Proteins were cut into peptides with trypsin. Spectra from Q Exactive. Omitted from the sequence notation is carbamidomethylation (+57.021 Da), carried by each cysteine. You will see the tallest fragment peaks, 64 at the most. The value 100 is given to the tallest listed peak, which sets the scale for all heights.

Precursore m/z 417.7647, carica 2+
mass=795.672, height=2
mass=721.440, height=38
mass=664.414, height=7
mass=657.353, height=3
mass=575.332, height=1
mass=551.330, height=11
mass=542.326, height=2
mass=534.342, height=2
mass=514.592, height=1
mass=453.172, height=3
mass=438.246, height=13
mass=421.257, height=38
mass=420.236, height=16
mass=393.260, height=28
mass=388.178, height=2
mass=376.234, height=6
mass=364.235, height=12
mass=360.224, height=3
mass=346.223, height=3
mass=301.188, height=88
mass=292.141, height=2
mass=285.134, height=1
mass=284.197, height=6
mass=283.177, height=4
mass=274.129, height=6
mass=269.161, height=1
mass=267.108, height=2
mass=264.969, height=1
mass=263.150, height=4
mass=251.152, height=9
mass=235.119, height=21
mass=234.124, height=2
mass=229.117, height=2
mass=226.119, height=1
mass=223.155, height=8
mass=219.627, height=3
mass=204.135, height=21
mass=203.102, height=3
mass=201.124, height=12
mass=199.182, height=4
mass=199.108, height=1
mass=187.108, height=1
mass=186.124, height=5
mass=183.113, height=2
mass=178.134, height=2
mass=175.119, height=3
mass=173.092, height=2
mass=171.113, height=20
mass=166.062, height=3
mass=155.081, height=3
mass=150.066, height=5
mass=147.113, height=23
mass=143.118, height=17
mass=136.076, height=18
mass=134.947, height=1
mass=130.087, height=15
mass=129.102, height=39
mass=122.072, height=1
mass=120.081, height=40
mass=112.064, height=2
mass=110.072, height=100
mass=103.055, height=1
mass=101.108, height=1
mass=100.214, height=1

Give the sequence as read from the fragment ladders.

A precursor at m/z 417.7647 with charge 2+ means a neutral mass of 833.515 Da.

Here is the y series, read from the C-terminus and starting from water plus a proton (19.018):
y1 147.113: +128.095 = K
y2 204.135: +57.022 = G
y3 301.188: +97.053 = P
y4 438.246: +137.058 = H
y5 551.330: +113.084 = L/I
y6 664.414: +113.084 = L/I
y7 721.440: +57.026 = G
The whole peptide (MH+) lies 113.08 above the last y ion, matching L/I

b ions in order from the N-terminus, measured from a proton (1.007):
b2 171.113: +170.106 = a gap that may be A + V, or G + L/I (this step gives no order)
b3 284.197: +113.084 = L/I
b5 534.342: +250.145 = a gap that may be H + L/I (this step gives no order)
Difference between MH+ less water and the last b ion: 282.17 = an unassigned stretch

The spectrum matches LGLLHPGK, whose calculated mass is 833.512 Da. The ladders do not distinguish L from I.

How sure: 99%
Peaks accounted for:
- immonium K, 101.108
- immonium H, 110.072
- y1-18, 129.102
- y1-17, 130.087
- a2, 143.118
- y1, 147.113
- PG internal, 155.081
- b2, 171.113
- y2-18, 186.124
- y2-17, 187.108
- y2, 204.135
- y4^2, 219.627
- LH-28 internal, 223.155
- HP internal, 235.119
- LH internal, 251.152
- y3-18, 283.177
- b3, 284.197
- HPG internal, 292.141
- y3, 301.188
- LLH internal, 364.235
- y4-18, 420.236
- GLLH internal, 421.257
- y4, 438.246
- b5, 534.342
- y5, 551.330
- y6, 664.414
- y7, 721.440